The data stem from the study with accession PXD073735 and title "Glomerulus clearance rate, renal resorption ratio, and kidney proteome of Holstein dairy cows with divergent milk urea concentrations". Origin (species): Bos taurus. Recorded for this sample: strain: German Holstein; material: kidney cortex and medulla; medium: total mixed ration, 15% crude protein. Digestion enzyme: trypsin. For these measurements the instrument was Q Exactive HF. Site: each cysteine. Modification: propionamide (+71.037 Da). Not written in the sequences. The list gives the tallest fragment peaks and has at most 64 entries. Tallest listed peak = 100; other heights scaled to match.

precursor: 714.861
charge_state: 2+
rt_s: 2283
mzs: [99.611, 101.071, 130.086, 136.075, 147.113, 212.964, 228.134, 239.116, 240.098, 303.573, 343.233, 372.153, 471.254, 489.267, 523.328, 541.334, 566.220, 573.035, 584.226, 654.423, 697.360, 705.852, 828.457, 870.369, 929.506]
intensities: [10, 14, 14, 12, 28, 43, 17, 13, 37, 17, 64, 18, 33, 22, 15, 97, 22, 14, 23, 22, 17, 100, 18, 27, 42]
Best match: QQDQTCIPTPVK
Confidence: 99%
Chemical formula: C60H101N17O21S; Monoisotopic mass: 1427.7079 Da; Cleavages seen: 7 of 11; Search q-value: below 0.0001; Protein: Dihydropyrimidinase (DPYS, E1BFN6); Protein's organism: Bos taurus; Order not shown by the fragments: Q1-D3, P8-T9, P10-V11
Matched peaks:
  705.852 precursor-H2O++
  541.334 y5+
  343.233 y3+
  929.506 y8+
  240.098 b2-NH3+
  147.113 y1+
  870.369 b7-H2O+
  584.226 b5-NH3+
  654.423 y6+
  828.457 y7+
  372.153 b3+
  523.328 y5-H2O+
  101.071 a1+
  130.086 y1-NH3+
  239.116 b2-H2O+